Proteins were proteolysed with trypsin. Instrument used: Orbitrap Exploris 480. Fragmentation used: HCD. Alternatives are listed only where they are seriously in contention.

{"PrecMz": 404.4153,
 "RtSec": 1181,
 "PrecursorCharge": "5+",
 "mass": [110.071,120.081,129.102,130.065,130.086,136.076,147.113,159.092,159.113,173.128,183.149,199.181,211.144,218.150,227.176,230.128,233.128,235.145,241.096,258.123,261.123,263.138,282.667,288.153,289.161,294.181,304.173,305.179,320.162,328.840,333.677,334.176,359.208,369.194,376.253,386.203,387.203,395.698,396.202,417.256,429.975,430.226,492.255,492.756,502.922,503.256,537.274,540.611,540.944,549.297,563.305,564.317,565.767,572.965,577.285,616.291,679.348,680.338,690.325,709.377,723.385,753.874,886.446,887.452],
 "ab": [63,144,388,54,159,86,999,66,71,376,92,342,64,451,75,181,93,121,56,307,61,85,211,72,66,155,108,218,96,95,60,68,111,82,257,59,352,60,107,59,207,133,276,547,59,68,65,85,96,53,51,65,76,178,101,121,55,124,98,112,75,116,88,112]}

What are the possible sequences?
SLTPLFKTGEHQDFKNR (confident)

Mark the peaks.
289.16 [y(2)]; 417.26 [y(3)]; 564.32 [y(4)]; 282.67 [y(4)^2]; 679.35 [y(5)]; 565.77 [y(9)^2]; 616.29 [y(10)^2]; 680.34 [y(11)^2]; 753.87 [y(12)^2]; 502.92 [y(12)^3]; 540.61 [y(13)^3]; 572.97 [y(14)^3]; 395.70 [y(6)-17^2]; 173.13 [a(2)]; 110.07 [H immonium]; 120.08 [F immonium]; 503.26 [y(12)^3 M+1]; 540.94 [y(13)^3 M+1]

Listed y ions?
y2, y3, y4, y5, y9, y10, y11, y12, y13 and y14.

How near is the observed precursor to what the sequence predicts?
Calculated m/z 404.4149 implies an error of +1.0 ppm.

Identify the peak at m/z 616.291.
Peak at m/z 616.291, assigned y(10)^2: the last 10 residues (TGEHQDFKNR), charge 2+.

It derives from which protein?
Sulfatase (Amuc_1033, B2UQX4), residues 463 to 479.